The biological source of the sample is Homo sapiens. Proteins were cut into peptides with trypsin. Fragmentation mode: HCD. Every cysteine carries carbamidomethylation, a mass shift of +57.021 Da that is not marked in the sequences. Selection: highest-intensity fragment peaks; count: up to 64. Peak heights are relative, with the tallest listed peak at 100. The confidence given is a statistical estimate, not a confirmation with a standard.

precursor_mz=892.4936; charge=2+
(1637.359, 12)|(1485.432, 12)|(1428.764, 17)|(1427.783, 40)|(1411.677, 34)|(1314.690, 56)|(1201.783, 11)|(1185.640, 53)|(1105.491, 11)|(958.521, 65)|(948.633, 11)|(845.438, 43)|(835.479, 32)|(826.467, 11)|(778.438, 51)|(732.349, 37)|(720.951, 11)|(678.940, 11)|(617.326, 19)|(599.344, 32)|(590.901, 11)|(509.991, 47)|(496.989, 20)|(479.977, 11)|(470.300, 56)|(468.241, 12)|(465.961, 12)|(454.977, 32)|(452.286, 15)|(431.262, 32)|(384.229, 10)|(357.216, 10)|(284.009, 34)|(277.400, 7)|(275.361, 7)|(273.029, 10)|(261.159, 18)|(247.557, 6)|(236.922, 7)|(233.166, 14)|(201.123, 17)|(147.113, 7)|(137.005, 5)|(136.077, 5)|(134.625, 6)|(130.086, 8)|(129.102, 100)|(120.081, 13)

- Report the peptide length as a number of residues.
  Residue count: 16.

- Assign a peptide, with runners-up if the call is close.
    DLKLENILLDAN(deam)GNIK, 99%

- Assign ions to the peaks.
  - y1 +K, 147.113
- y4 +GNI, 431.262
- y6 +AN(deam), 617.326
- y7 +D, 732.349
- y8 +L, 845.438
- y9 +L, 958.521
- y11 +NI, 1185.640
- y12 +E, 1314.690
- y13 +L, 1427.783
- y14++ +K, 778.438
- b3 +DLK, 357.216
- b4 +L, 470.300
- b5 +E, 599.344
- b7 +NI, 826.467
- y1-H2O, 129.102
- y1-NH3, 130.086
- b4-H2O, 452.286
- a2, 201.123

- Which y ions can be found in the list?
  y1, y4, y6, y7, y8, y9, y11, y12, y13 and y14.

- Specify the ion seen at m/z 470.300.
  m/z 470.300 is b4: the first 4 residues (DLKL), charge 1+.